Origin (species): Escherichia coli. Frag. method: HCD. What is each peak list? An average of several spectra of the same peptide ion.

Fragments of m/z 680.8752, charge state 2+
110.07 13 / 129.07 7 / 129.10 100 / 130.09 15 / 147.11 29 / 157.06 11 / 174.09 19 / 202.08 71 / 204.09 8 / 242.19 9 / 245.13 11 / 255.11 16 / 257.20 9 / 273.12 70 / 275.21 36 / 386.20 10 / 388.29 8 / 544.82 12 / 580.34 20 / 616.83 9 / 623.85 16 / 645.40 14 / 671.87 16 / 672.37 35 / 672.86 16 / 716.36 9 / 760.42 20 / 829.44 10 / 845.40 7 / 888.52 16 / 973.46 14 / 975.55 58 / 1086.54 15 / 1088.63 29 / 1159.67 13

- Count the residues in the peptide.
  It has 12 residues.

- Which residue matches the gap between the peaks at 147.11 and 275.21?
  A difference of 128.10 is observed; it matches lysine (K), residue mass 128.09.

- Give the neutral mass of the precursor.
  1359.736 Da, obtained as 2 × (m/z − 1.00728).

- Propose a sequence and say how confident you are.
  NSALSKDEQIKK (confident, 99%)

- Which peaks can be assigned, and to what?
  * 129.10 = y1-H2O
* 130.09 = y1-NH3
* 147.11 = y1
* 174.09 = a2
* 202.08 = b2
* 242.19 = internal IK
* 245.13 = a3
* 255.11 = b3-H2O
* 257.20 = y2-H2O
* 273.12 = b3
* 275.21 = y2
* 386.20 = b4
* 388.29 = y3
* 544.82 = y9^2
* 580.34 = y10^2
* 623.85 = y11^2
* 645.40 = y5
* 671.87 = prec-H2O^2
* 672.37 = prec-NH3^2
* 672.86 = prec-NH3^2 13C
* 716.36 = b7
* 760.42 = y6
* 845.40 = b8
* 888.52 = y7
* 973.46 = b9
* 975.55 = y8
* 1086.54 = b10
* 1088.63 = y9
* 1159.67 = y10

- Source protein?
  Outer membrane lipoprotein DolP (dolP, P64596), residues 55 to 66.

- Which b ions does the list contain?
  b2, b3, b4, b7, b8, b9 and b10.